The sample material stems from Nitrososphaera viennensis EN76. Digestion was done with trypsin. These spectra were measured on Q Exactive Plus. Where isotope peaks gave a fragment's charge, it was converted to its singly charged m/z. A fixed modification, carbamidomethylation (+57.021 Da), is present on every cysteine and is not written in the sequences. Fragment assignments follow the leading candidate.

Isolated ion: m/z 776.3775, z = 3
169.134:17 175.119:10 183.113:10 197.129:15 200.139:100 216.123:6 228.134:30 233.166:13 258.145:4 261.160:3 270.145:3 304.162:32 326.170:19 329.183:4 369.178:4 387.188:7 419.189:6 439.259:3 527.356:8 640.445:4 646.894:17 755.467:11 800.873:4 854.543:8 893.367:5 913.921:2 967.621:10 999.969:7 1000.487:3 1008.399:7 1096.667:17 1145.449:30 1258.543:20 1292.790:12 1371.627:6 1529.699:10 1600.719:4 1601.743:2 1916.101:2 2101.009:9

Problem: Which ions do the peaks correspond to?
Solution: y1 175.119 | y2 304.162 | y3 419.189 | y7 893.367 | y8 1008.399 | y9 1145.449 | y10 1258.543 | y11 1371.627 | y13 1529.699 | y14 1600.719 | y14(2+) 800.873 | y18(2+) 999.969 | b2 228.134 | b3 329.183 | b4-NH3 369.178 | a2 200.139 | int TGV 258.145 | int TGVE 387.188

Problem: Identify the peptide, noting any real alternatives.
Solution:
* NITGVEIASAILHDVMEDDER | firm, 99%

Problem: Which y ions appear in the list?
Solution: y1, y2, y3, y7, y8, y9, y10, y11, y13, y14 and y18.